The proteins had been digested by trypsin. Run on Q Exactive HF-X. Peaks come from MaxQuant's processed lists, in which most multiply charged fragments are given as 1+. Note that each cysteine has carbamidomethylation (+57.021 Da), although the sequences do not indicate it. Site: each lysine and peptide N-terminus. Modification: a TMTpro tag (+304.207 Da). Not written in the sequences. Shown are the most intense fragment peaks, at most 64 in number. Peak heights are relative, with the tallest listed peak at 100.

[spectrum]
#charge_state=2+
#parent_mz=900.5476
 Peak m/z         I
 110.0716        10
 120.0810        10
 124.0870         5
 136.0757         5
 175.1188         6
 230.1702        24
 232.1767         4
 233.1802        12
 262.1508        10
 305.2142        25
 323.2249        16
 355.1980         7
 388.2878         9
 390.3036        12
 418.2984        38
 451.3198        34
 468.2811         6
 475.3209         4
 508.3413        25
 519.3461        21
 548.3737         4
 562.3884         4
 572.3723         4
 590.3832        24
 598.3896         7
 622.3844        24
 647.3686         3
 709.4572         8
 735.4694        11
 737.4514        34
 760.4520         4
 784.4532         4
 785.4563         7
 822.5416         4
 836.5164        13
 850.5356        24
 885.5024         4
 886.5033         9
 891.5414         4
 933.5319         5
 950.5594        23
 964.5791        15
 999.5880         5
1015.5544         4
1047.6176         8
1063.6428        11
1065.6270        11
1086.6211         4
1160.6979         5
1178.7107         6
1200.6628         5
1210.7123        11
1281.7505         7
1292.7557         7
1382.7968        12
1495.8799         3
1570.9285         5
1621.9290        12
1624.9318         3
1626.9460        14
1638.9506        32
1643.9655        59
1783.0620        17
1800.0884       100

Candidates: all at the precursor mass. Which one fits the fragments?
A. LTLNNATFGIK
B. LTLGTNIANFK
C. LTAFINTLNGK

C: LTAFINTLNGK.

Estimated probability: 0.99
Peak labels: 120.0810 immonium F, 305.2142 cleaved tag, 390.3036 a1, 418.2984 b1, 451.3198 y1, 508.3413 y2, 519.3461 b2, 562.3884 a3, 572.3723 b3-H2O, 590.3832 b3, 622.3844 y3, 709.4572 a4, 735.4694 y4, 737.4514 b4, 822.5416 a5, 836.5164 y5, 850.5356 b5, 891.5414 prec-H2O++, 933.5319 y6-NH3, 950.5594 y6, 964.5791 b6, 1047.6176 b7-H2O, 1063.6428 y7, 1065.6270 b7, 1160.6979 b8-H2O, 1178.7107 b8, 1210.7123 y8, 1281.7505 y9, 1292.7557 b9, 1382.7968 y10, 1800.0884 prec